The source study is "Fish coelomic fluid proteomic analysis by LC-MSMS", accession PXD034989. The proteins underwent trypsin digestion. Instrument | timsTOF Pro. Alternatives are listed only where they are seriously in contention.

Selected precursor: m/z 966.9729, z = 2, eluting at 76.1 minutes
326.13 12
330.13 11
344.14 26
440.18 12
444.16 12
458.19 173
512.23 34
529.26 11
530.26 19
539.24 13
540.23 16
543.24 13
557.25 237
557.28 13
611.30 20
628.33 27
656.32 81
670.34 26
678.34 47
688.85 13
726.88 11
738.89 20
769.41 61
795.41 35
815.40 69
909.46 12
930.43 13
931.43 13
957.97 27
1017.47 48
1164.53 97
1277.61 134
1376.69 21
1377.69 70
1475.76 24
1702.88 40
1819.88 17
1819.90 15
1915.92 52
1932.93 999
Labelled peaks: 1932.93 is p+ | 557.25 is b5+ | 458.19 is b4+ | 1277.61 is y11+ | 1164.53 is y10+ | 656.32 is b6+ | 815.40 is y7+ | 769.41 is b7+ | 1017.47 is y9+ | 678.34 is y6+ | 1702.88 is y15+ | 795.41 is y14++ | 628.33 is a6+ | 957.97 is p-H2O++ | 344.14 is b3+ | 1475.76 is y13+ | 1376.69 is y12+ | 540.23 is b5-NH3+ | 931.43 is y8+ isotope | 539.24 is b5-H2O+ | 688.85 is y12++ | 930.43 is y8+ | 909.46 is y16++ | 326.13 is b3-H2O+ | 440.18 is b4-H2O+ | 529.26 is a5+
Ranked matches:
* DDLNVVLFSDHGMTELK, probability 0.50
* DDINVVLFSDHGMTELK, probability 0.50
I/L variants: identical fragment masses.
Observed mass: 1931.931 Da